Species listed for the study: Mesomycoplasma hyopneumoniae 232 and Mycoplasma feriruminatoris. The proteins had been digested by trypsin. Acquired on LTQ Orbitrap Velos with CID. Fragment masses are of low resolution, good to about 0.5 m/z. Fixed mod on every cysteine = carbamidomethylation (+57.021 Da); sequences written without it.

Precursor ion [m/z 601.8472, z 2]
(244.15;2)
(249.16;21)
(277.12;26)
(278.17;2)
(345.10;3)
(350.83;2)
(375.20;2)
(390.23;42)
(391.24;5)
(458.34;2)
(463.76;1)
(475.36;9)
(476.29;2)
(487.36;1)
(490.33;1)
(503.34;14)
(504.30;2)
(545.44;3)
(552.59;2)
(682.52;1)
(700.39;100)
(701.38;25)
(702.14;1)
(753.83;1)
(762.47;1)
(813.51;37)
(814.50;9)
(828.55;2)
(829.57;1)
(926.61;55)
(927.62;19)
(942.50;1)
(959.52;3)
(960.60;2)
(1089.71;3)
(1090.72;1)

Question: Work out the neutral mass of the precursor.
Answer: First m/z − 1.00728, then × 2: 1201.680 Da.

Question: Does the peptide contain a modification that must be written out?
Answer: No, nothing to report.

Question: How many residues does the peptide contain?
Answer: 10 residues long.

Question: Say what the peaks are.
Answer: {"y2 +PK": 244.15, "y3 +M": 375.20, "y6 +PLD": 700.39, "y7 +L": 813.51, "y8 +L": 926.61, "y9 +Y": 1089.71, "y9++": 545.44, "b2 +IY": 277.12, "b3 +L": 390.23, "b4 +L": 503.34, "b7 +PLD": 828.55, "b8 +M": 959.52, "a2": 249.16, "a4": 475.36, "b3 iso1": 391.24, "b4 iso1": 504.30, "y6 iso1": 701.38, "y7 iso1": 814.50, "b7 iso1": 829.57, "y8 iso1": 927.62, "b8 iso1": 960.60, "y9 iso1": 1090.72}

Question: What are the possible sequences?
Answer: IYLLPLDMPK
ID confidence: 0.99